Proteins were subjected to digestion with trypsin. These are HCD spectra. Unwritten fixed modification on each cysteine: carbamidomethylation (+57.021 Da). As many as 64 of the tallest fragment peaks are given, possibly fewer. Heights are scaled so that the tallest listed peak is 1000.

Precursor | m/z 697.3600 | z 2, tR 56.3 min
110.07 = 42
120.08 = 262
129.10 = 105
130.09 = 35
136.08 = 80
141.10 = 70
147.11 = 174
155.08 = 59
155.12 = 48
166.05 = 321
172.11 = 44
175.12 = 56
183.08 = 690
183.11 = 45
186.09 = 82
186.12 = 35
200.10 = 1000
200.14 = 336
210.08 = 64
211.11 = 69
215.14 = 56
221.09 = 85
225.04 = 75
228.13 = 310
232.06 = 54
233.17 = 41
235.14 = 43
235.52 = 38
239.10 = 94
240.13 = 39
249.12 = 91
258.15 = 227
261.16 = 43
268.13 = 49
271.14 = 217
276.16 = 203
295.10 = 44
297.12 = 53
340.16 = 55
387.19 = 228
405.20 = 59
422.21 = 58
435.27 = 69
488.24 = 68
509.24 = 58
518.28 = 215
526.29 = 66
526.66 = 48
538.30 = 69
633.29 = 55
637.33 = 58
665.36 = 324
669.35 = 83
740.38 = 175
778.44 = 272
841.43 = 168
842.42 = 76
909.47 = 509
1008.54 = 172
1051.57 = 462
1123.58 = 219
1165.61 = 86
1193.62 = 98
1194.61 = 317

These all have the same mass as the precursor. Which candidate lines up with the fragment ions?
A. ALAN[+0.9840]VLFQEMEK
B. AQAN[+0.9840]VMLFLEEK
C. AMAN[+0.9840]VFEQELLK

Answer: B

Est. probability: 99%
Matched peaks: b2 = 200.10; b2-NH3 = 183.08; y7 = 909.47; y5 = 665.36; y10 = 1194.61; y6 = 778.44; immonium F = 120.08; y3-H2O = 387.19; y2-H2O = 258.15; y9 = 1123.58; b3 = 271.14; y4 = 518.28; y2 = 276.16; y1 = 147.11; y8 = 1008.54; y1-H2O = 129.10; y3 = 405.20; a2 = 172.11; internal-LF = 261.16; internal-LF-CO = 233.17; y1-NH3 = 130.09